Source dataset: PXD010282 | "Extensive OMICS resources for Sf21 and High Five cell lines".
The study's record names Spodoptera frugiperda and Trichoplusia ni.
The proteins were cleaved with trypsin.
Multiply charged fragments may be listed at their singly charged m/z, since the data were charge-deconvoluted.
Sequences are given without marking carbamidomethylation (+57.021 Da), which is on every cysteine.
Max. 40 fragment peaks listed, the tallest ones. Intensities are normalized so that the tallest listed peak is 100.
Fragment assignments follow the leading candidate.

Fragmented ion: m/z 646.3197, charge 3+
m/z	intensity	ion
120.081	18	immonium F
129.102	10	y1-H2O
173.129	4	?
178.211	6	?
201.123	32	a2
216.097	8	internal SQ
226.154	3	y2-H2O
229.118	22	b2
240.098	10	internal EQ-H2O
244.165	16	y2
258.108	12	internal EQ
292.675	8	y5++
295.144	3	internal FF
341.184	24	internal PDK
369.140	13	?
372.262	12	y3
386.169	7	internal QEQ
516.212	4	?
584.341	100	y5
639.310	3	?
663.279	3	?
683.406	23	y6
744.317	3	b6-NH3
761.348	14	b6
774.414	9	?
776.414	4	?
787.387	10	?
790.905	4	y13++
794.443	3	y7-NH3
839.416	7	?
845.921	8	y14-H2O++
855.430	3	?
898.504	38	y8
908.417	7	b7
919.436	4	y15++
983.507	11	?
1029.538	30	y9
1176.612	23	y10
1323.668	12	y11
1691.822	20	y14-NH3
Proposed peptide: VEQEQFFMSQVPDKPK (firm)
Monoisotopic mass: 1935.9400 Da
Precursor error: -1.4 ppm
Matched intensity: 86%
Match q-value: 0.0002
Taxon: Trichoplusia ni
Observed mass: 1935.937 Da